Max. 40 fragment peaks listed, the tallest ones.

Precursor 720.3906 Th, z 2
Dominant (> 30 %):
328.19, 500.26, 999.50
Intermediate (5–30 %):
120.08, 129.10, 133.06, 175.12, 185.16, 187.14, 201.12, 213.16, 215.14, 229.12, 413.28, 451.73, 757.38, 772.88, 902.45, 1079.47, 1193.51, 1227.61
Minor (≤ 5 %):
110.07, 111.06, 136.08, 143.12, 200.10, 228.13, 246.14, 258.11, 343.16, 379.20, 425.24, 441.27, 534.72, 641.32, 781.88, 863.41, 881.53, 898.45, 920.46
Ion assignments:
y1: 175.12
y7: 902.45
y7^2: 451.73
y8: 999.50
y8^2: 500.26
y10: 1227.61
b2: 213.16
b3: 328.19
b4: 441.27
a2: 185.16
a4: 413.28
internal IT-CO: 187.14
internal LD-CO: 201.12
internal IT: 215.14
internal LD: 229.12
Proposed peptides:
1. VLDIPPQQC(cam)ITR (very likely)
Elemental formula: C62H106N18O19S
Theoretical neutral mass: 1438.7602 Da
Error: +4.5 ppm
Share of listed intensity explained: 74%
Neutral mass: 1438.767 Da
Order taken from the database: V1-L2, P6-T11

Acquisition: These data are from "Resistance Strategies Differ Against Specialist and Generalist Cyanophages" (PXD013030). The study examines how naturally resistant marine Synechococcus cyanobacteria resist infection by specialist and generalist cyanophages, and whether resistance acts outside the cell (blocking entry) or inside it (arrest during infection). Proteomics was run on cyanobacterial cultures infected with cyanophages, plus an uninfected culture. The protein sample was treated with trypsin for digestion. Acquired on Q Exactive with HCD.